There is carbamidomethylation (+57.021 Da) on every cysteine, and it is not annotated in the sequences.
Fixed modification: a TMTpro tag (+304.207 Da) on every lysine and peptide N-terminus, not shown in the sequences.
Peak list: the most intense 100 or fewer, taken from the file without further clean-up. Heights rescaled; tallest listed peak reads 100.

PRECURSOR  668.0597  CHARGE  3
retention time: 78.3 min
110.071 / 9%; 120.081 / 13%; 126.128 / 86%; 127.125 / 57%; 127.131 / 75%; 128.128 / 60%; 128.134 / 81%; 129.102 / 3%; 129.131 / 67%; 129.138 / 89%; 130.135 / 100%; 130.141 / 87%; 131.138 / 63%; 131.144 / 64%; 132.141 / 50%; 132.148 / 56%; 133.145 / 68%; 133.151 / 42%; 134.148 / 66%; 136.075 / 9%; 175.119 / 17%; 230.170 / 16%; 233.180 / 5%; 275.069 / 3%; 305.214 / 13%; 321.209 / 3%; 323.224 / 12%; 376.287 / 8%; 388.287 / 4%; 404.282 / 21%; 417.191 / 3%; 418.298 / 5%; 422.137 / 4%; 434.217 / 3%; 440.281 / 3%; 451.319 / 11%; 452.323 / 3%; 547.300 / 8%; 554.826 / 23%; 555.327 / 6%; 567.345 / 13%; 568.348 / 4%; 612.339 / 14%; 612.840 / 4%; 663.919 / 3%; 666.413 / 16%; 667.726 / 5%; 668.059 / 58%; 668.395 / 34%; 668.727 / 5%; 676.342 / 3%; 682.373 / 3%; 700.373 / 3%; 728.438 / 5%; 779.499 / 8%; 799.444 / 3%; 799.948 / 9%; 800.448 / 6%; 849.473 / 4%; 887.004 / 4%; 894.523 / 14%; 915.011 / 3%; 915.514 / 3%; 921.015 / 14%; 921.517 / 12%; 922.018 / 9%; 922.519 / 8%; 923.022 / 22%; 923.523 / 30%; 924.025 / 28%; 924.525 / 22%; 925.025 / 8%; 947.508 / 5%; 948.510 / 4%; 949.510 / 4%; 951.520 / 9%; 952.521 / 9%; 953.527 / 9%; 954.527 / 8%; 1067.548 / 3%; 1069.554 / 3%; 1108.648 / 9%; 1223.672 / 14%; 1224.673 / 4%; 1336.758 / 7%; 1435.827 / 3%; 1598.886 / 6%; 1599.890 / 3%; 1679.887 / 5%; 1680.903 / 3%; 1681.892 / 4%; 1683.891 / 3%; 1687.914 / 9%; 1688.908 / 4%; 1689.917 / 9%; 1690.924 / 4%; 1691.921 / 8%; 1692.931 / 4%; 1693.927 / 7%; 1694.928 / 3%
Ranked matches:
#1 VYVIN(+0.98)KEICVR	0.99
Calculated mass: 2001.1578 Da
Bonds covered: 9 of 10
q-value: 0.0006
Protein match: Microfibrillar-associated protein 2 (MFAP2, P55001)
Protein positions: 129-139
Residues whose order the peaks leave open: C9-V10
Matched peaks: tag reporter = 126.128, tag reporter = 127.125, tag reporter = 127.131, tag reporter = 128.128, tag reporter = 128.134, tag reporter = 129.131, tag reporter = 129.138, tag reporter = 130.135, tag reporter = 130.141, tag reporter = 131.138, tag reporter = 131.144, tag reporter = 132.141, tag reporter = 132.148, tag reporter = 133.145, tag reporter = 133.151, tag reporter = 134.148, Y immonium = 136.075, y1 = 175.119, tag ion = 305.214, a1 = 376.287, b1 = 404.282, y3-NH3 = 417.191, y3 = 434.217, y4 = 547.300, y6^2+ = 554.826, y6^2+ isotope = 555.327, b2 = 567.345, b2 isotope = 568.348, y7^2+ = 612.339, y7^2+ isotope = 612.840, b6^2+ = 663.919, b3 = 666.413, precursor^3+ = 668.059, precursor^3+ isotope = 668.395, precursor^3+ 2nd isotope = 668.727, y5 = 676.342, b7^2+ = 728.438, b4 = 779.499, y10^2+ = 799.948, y10^2+ isotope = 800.448, b5 = 894.523, y6 = 1108.648, y7 = 1223.672, y7 isotope = 1224.673, y8 = 1336.758, y9 = 1435.827, y10 = 1598.886, y10 isotope = 1599.890

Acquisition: The sample is from Homo sapiens. Digestion protease: trypsin. The measurements used Orbitrap Exploris 480 as the mass spectrometer and HCD for fragmentation.